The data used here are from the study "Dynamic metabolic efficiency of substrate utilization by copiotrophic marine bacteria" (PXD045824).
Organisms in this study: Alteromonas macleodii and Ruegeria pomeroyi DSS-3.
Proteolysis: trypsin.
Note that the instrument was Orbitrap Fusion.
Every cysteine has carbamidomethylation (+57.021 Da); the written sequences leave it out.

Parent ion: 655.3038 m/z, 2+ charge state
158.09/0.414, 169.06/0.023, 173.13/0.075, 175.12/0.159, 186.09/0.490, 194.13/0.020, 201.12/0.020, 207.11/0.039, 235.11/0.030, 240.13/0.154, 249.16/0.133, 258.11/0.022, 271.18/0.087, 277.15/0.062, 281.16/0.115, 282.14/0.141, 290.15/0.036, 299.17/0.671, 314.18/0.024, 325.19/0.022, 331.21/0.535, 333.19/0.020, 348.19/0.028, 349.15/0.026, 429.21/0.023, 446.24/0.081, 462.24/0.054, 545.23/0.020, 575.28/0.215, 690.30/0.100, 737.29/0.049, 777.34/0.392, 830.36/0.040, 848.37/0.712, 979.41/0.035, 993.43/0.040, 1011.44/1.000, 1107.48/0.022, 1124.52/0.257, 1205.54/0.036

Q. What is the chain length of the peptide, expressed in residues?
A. 12 residues long.

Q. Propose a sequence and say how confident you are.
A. NALYASDEDGVR
ID confidence: 0.99

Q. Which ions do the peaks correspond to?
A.
y1	175.12
y3	331.21
y4	446.24
y5	575.28
y6	690.30
y7	777.34
y8	848.37
y9	1011.44
y10	1124.52
b2	186.09
b3	299.17
b4	462.24
y3-NH3	314.18
y4-NH3	429.21
y8-H2O	830.36
y9-H2O	993.43
y10-NH3	1107.48
b2-NH3	169.06
b3-H2O	281.16
b3-NH3	282.14
a2	158.09
a3	271.18
internal YA-CO	207.11
internal YA	235.11
internal LY-CO	249.16
internal LY	277.15
internal ALY	348.19

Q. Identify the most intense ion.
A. You are looking at y9 at m/z 1011.44, which corresponds to the last 9 residues (YASDEDGVR), charge 1+.

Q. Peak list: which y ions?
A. y1, y3, y4, y5, y6, y7, y8, y9 and y10.

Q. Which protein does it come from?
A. 3,4-dihydroxy-2-butanone 4-phosphate synthase (ribB, Q5LSK6, Ruegeria pomeroyi), residues 311 to 322.

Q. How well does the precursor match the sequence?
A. Since the calculated m/z is 655.3046, the error works out to -1.2 ppm.